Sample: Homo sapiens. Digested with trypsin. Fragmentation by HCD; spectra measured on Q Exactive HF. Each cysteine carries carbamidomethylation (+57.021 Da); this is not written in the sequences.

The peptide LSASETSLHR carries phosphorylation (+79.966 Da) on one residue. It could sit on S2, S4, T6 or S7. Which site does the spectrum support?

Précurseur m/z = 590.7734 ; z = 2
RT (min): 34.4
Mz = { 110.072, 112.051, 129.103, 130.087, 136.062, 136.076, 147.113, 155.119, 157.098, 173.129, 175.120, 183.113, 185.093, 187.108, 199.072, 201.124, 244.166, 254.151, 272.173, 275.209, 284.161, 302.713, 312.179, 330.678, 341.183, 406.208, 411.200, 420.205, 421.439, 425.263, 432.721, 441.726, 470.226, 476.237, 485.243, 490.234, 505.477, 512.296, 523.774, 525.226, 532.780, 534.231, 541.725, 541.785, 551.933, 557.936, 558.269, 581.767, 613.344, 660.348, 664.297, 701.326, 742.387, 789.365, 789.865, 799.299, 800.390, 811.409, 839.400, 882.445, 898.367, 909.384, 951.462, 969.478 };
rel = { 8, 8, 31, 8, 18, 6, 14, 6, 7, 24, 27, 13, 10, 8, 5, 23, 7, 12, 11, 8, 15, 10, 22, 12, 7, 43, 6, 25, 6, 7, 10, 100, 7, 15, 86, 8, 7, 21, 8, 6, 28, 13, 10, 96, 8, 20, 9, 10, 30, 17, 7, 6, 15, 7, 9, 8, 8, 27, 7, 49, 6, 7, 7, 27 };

LSAS(ph)ETSLHR, with S4 as the site. On the basis of b2 at 201.124 and y7 at 909.384, the site that fits is S4, not S2. Compatible with y5 at 613.344 and y6 at 742.387: S4. Not compatible: T6. On the basis of y4 at 512.296, y5 at 613.344 and y6 at 742.387, the site that fits is S4, not S7.

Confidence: near certain, 99%
Marked peaks:
441.726,y8-98^2
541.785,parent-98^2
485.243,y9-98^2
882.445,y8-98
406.208,y7-98^2
613.344,y5
969.478,y9-98
811.409,y7-98
175.120,y1
173.129,a2
201.124,b2
312.179,y2
512.296,y4
742.387,y6
183.113,b2-18
534.231,y9^2
254.151,b3-18
581.767,parent-18^2
110.072,H immonium
244.166,a3
909.384,y7
425.263,y3
341.183,b4-98
470.226,b5-98
525.226,y9-18^2